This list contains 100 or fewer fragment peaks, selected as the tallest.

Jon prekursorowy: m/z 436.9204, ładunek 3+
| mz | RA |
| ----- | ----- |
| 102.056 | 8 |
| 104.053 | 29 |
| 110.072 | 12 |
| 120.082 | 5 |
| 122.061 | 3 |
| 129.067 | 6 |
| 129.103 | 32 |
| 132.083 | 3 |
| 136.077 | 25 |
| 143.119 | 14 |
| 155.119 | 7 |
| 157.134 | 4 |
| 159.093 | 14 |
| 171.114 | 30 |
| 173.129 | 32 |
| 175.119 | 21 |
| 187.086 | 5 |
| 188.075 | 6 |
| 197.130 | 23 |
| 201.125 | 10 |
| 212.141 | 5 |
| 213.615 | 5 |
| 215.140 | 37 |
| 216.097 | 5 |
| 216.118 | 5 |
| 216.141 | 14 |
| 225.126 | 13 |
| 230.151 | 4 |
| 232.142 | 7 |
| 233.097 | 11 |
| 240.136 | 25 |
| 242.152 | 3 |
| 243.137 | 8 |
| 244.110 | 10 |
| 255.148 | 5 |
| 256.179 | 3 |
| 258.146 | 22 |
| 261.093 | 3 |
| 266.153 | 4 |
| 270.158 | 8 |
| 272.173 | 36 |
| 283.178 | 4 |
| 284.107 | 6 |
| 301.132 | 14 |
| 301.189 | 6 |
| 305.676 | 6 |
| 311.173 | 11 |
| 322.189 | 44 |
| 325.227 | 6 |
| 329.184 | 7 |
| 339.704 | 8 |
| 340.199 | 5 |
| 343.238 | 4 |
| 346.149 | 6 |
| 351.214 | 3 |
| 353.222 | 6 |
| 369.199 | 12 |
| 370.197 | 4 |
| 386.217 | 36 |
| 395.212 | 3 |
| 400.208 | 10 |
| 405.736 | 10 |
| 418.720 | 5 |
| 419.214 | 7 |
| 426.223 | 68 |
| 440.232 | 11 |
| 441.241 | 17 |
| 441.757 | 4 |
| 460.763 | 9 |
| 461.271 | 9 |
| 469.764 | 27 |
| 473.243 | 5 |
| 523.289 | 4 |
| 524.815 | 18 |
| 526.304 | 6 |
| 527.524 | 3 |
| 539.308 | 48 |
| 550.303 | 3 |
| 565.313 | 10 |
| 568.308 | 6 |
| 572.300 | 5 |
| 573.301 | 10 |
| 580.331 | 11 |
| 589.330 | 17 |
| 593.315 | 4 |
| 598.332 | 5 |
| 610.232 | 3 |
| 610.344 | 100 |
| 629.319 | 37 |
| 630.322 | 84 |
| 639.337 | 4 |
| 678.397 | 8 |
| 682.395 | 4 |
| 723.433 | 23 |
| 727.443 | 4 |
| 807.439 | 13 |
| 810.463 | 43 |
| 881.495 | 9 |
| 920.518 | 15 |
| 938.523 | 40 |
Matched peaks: 110.072 (H immonium), 129.067 (internal-GA), 143.119 (a_2), 171.114 (b_2), 173.129 (internal-SL-CO), 175.119 (y_1), 201.125 (internal-SL), 213.615 (y_4++), 216.097 (internal-GAS), 230.151 (a_3), 232.142 (y_2), 240.136 (b_3-H2O), 242.152 (internal-LGA), 258.146 (b_3), 270.158 (y_5++), 305.676 (y_6++), 329.184 (internal-SLGA), 353.222 (b_4-H2O), 369.199 (y_3), 405.736 (y_8++), 426.223 (y_4), 460.763 (y_10-H2O++), 469.764 (y_10++), 526.304 (y_11++), 539.308 (y_5), 568.308 (b_7-H2O), 589.330 (y_13-H2O++), 593.315 (y_6-NH3), 598.332 (y_13++), 610.344 (y_6), 723.433 (y_7), 810.463 (y_8), 881.495 (y_9), 920.518 (y_10-H2O), 938.523 (y_10)
Likeliest peptide: LGSLGASIAIGHGR (0.99)
Modifications: none | Monoisotopic mass: 1307.7310 Da | Share of listed intensity explained: 46% | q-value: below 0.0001 | Neutral mass: 1307.739 Da | Residues whose order the peaks leave open: none

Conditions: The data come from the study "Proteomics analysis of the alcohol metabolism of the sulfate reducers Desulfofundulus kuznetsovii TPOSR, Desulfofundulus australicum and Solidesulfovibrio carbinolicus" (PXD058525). Sample details: material: cells; genotype: wild type; treatment: electron donor: methanol; dose: 20 mM; medium: sulfate basal medium with cobalt and vitamin B12; time: mid-exponential phase. The proteins were cleaved with trypsin. The peptide ions were fragmented by HCD; the mass spectrometer was Orbitrap Exploris 480.